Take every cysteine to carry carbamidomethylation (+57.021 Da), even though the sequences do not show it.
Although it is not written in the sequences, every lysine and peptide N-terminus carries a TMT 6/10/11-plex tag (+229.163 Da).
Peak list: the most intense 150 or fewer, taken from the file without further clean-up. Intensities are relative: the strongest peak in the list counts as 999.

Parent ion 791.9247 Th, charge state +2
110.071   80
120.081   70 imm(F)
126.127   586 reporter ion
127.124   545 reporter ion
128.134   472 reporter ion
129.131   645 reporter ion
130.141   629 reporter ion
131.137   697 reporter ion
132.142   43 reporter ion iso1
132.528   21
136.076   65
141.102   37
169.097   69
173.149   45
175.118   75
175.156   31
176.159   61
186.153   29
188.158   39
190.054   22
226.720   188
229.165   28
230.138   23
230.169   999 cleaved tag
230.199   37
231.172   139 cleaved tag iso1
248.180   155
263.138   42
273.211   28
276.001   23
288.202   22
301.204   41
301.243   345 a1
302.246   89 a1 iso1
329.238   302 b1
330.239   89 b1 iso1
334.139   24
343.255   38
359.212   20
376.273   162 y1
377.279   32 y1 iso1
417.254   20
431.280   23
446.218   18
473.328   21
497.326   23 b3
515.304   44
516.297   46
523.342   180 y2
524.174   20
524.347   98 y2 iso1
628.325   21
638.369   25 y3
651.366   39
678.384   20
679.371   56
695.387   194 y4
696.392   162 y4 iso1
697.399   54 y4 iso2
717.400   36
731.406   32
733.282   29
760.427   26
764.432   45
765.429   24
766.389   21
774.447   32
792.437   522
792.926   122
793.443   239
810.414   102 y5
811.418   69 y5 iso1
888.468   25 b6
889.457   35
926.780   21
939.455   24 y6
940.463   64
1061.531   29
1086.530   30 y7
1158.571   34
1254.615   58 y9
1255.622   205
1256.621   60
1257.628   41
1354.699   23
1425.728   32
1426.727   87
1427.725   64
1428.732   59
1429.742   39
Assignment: VPAFEDGDFK
Certainty: 0.99
Mods: only the fixed ones; Calculated monoisotopic mass: 1581.8445 Da; Mass error: -6.1 ppm; Matched intensity: 66%; Cleavages seen: 8 of 9; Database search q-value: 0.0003; Precursor neutral mass: 1581.835 Da; Order not shown by the fragments: P2-A3

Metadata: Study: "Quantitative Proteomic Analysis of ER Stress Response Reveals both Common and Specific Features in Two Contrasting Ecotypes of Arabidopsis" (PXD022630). Sample: Arabidopsis thaliana. Whole 9-day-old seedlings treated 12 h with 5 µg/mL tunicamycin or untreated; urea lysis, TCA precipitation, trypsin digestion, TMT labelling, high-pH reverse-phase fractionation, nanoLC-MS/MS on Q Exactive Plus. Sample conditions: material: whole seedlings. Digestion was done with trypsin. Note that fragmentation was by HCD.